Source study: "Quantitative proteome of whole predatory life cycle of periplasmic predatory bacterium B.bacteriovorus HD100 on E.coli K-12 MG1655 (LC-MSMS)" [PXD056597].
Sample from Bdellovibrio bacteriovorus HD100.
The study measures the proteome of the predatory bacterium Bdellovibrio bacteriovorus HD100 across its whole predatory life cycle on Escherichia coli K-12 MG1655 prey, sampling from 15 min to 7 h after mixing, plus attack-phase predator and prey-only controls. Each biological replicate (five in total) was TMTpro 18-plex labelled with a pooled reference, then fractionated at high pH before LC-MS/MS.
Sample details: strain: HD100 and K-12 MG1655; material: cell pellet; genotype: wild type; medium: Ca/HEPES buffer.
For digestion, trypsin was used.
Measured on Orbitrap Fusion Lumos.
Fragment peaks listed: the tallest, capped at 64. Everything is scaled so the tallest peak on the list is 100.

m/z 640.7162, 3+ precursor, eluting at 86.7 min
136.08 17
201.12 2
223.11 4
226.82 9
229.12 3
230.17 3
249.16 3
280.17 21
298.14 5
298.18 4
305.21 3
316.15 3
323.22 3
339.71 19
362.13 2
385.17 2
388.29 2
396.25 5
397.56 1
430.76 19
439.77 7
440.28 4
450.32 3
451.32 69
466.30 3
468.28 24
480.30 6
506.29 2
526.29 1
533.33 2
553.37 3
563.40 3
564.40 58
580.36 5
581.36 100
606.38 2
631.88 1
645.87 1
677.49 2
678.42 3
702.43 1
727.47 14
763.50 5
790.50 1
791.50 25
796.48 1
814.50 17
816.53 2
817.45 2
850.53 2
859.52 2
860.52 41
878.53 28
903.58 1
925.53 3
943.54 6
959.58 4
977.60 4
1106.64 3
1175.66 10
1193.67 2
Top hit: [TMTpro]-YLPLSVESYIK[TMTpro] (very strong)
Elemental formula: C79[13C]14H148N14[15N]4O24 | Calculated monoisotopic mass: 1919.1265 Da | Share of listed intensity explained: 80% | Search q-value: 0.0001 | Precursor neutral mass: 1919.127 Da | Stretches of unproven order: none
Identified fragments: y1 at 451.32 | y2 at 564.40 | y3 at 727.47 | y4 at 814.50 | y5 at 943.54 | b1 at 468.28 | b2 at 581.36 | b3 at 678.42 | b4 at 791.50 | b5 at 878.53 | b6 at 977.60 | b7 at 1106.64 | b8 at 1193.67 | y4-H2O at 796.48 | y5-H2O at 925.53 | b5-H2O at 860.52 | b6-H2O at 959.58 | b8-H2O at 1175.66 | a1 at 440.28 | a2 at 553.37 | a4 at 763.50 | a5 at 850.53 | int LS at 201.12 | int VE at 229.12 | int PLS-H2O at 280.17 | int SVE-H2O at 298.14 | int PLS at 298.18 | int SVE at 316.15 | int PLSVE at 526.29 | immonium Y at 136.08 | tag ion at 305.21